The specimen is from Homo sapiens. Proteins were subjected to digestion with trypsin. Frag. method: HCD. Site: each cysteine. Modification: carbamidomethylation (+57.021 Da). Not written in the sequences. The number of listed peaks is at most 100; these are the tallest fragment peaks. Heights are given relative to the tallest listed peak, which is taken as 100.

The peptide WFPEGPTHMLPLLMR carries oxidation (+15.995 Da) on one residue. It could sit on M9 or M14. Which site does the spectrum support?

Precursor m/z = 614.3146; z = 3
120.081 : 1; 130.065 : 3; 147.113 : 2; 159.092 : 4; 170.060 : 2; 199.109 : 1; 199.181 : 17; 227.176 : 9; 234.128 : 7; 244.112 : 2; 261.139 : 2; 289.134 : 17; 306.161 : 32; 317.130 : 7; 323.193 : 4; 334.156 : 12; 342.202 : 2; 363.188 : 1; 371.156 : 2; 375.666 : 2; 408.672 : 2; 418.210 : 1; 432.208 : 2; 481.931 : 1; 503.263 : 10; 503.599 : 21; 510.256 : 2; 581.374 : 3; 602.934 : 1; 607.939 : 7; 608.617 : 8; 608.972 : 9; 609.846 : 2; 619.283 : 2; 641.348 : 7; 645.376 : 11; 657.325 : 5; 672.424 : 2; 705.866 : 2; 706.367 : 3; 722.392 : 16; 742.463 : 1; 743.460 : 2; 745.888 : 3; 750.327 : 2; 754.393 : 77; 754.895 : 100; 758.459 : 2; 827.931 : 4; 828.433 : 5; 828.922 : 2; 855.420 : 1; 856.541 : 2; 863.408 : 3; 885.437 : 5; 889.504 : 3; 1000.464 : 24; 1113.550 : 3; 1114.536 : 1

The site turns out to be M14: WFPEGPTHMLPLLM(+15.99)R. On the basis of y5²⁺ at 323.193, y5 at 645.376 and y6 at 758.459, the site that fits is M14, not M9.

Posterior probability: 90%
Competing matches: WFPEGPTHM(+15.99)LPLLMR (prob. 10%)
Assigned peaks under the best match:
mz,ion
645.376,y5
323.193,y5²⁺
758.459,y6
889.504,y7
641.348,y11²⁺
705.866,y12²⁺
754.393,y13²⁺
503.263,y13³⁺
827.931,y14²⁺
334.156,b2
418.210,y3-NH3
581.374,y5-CH4SO
722.392,y13-CH4SO²⁺
306.161,a2
619.283,int PEGPTH
120.081,imm F
159.092,imm W
706.367,y12²⁺ 13C
754.895,y13²⁺ 13C
828.433,y14²⁺ 13C